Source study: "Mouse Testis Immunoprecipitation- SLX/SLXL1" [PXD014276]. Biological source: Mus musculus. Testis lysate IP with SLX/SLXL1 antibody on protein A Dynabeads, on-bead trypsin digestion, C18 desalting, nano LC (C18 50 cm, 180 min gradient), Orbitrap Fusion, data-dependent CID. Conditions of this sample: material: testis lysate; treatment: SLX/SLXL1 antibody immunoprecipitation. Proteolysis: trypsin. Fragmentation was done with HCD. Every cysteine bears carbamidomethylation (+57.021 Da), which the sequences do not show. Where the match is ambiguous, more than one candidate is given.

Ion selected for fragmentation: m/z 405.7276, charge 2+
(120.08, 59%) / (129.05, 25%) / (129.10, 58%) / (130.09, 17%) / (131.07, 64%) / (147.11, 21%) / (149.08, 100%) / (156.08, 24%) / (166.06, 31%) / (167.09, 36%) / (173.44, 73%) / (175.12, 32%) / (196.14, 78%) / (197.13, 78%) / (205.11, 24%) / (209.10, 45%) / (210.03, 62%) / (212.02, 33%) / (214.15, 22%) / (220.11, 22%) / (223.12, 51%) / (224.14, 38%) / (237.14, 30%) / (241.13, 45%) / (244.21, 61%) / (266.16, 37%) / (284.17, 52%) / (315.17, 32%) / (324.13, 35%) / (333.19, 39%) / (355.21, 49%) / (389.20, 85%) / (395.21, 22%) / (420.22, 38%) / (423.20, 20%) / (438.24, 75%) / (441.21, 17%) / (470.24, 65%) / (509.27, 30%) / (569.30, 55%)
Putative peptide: QLVDAHK, very high
Modified residues: none
Chemical formula: C35H59N11O11
Calculated mass: 809.4396 Da
Precursor error: +1.3 ppm
Explained intensity: 35%
Backbone bonds with an ion: 5 of 6
Measured neutral mass: 809.441 Da
Residues whose order the peaks leave open: Q1-L2
Annotation:
(120.08, 59%) = ? / (129.05, 25%) = ? / (129.10, 58%) = y1-H2O / (130.09, 17%) = y1-NH3 / (131.07, 64%) = ? / (147.11, 21%) = y1 / (149.08, 100%) = ? / (156.08, 24%) = ? / (166.06, 31%) = ? / (167.09, 36%) = ? / (173.44, 73%) = ? / (175.12, 32%) = ? / (196.14, 78%) = ? / (197.13, 78%) = ? / (205.11, 24%) = ? / (209.10, 45%) = ? / (210.03, 62%) = ? / (212.02, 33%) = ? / (214.15, 22%) = a2 / (220.11, 22%) = ? / (223.12, 51%) = ? / (224.14, 38%) = b2-H2O / (237.14, 30%) = ? / (241.13, 45%) = ? / (244.21, 61%) = ? / (266.16, 37%) = y2-H2O / (284.17, 52%) = y2 / (315.17, 32%) = ? / (324.13, 35%) = internal DAH / (333.19, 39%) = y6-NH3++ / (355.21, 49%) = y3 / (389.20, 85%) = ? / (395.21, 22%) = ? / (420.22, 38%) = ? / (423.20, 20%) = internal VDAH / (438.24, 75%) = b4-H2O / (441.21, 17%) = ? / (470.24, 65%) = y4 / (509.27, 30%) = b5-H2O / (569.30, 55%) = y5